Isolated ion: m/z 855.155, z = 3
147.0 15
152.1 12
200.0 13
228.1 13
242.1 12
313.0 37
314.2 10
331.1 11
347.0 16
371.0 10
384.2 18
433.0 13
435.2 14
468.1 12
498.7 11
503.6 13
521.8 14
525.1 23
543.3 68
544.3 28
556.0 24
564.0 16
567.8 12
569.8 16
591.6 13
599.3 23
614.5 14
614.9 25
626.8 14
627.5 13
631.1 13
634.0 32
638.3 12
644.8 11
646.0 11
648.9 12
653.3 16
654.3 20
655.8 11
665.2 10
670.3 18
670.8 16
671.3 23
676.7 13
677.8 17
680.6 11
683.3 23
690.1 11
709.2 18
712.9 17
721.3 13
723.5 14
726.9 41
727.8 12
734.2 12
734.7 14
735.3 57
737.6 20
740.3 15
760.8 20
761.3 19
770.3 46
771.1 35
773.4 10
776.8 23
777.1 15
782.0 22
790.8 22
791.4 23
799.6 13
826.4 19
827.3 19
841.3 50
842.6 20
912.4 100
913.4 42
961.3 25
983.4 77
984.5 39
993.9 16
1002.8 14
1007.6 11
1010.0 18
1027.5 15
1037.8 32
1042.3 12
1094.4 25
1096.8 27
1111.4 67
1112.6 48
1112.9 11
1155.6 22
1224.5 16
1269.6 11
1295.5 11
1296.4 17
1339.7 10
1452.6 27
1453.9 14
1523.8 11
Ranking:
  KALSAKDAQELLAIQAAAVQPVAEK	99%
Modified residues: none
Elemental formula: C113H195N31O36
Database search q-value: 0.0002
Taxon: Cupriavidus necator
Measured neutral mass: 2562.443 Da
Fragment ions:
m/z 147.0: y1
m/z 200.0: b2
m/z 313.0: b3
m/z 347.0: y3
m/z 543.3: y5
m/z 544.3: y5 13C
m/z 599.3: b6
m/z 653.3: y6-H2O
m/z 670.3: b13++
m/z 671.3: y6
m/z 726.9: b14++
m/z 761.3: y15++
m/z 770.3: y7
m/z 790.8: b15++
m/z 826.4: b16++ or y16++
m/z 841.3: y8
m/z 912.4: y9
m/z 983.4: y10
m/z 984.5: y10 13C
m/z 1042.3: b10
m/z 1111.4: y11
m/z 1112.6: y11 13C
m/z 1155.6: b11
m/z 1224.5: y12
m/z 1295.5: y13
m/z 1339.7: b13
m/z 1452.6: b14

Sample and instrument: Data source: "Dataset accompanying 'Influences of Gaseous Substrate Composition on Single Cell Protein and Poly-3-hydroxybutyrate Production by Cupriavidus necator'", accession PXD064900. Sample origin: Cupriavidus necator H16. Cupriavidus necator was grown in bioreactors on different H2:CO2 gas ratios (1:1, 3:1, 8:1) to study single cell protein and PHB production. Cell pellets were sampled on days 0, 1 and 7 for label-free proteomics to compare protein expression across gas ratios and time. Conditions of this sample: strain: H16 (ATCC 17699); material: cell pellet; medium: defined minimal medium DSM 55 modified. The digesting enzyme was trypsin. Instrument | Orbitrap Fusion Lumos. Fragment tolerance: 0.5 m/z.